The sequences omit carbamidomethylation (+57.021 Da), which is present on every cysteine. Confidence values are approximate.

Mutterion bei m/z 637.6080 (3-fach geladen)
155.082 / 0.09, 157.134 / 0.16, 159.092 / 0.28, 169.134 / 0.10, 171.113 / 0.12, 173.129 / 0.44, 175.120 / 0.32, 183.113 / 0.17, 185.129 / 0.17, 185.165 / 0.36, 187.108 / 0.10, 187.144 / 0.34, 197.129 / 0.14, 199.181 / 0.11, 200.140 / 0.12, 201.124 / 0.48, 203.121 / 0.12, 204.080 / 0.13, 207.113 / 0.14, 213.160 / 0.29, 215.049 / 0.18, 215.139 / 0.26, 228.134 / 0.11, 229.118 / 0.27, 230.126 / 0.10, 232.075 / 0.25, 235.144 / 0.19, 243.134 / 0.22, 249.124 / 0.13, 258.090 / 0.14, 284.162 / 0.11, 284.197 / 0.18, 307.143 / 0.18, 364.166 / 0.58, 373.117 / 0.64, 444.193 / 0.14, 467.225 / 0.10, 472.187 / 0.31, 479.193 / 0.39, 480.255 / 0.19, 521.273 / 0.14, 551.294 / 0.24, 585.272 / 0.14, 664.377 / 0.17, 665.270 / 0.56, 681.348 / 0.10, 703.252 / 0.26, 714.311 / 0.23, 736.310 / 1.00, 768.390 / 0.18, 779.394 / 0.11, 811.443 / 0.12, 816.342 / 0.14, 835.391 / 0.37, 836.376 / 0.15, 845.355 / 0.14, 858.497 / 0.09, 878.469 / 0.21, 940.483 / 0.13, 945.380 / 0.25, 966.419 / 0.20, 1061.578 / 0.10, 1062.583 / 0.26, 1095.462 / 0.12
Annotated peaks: 307.143: y2 +CK, 364.166: y3 +G, 479.193: y4 +D, 665.270: y5 +W, 736.310: y6 +A, 966.419: y8 +MV, 1095.462: y9 +E, 232.075: b2 +AC, 703.252: b6, 816.342: b7 +L, 945.380: b8 +E, 204.080: a2, 373.117: PCD internal, 472.187: PCDV internal, 585.272: PCDVL internal, 714.311: PCDVLE internal, 159.092: immonium W
Call: ACPCDVLEMVAWDGCK (99%)
Theoretical neutral mass: 1909.7831 Da
Precursor error: +10.0 ppm
Explained intensity: 40%
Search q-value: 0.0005
Measured neutral mass: 1909.802 Da
Residues the ladder does not order: A1-C2, P3-V6, M9-V10, C15-K16

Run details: The peptides come from proteins digested with trypsin. Measured on Q Exactive.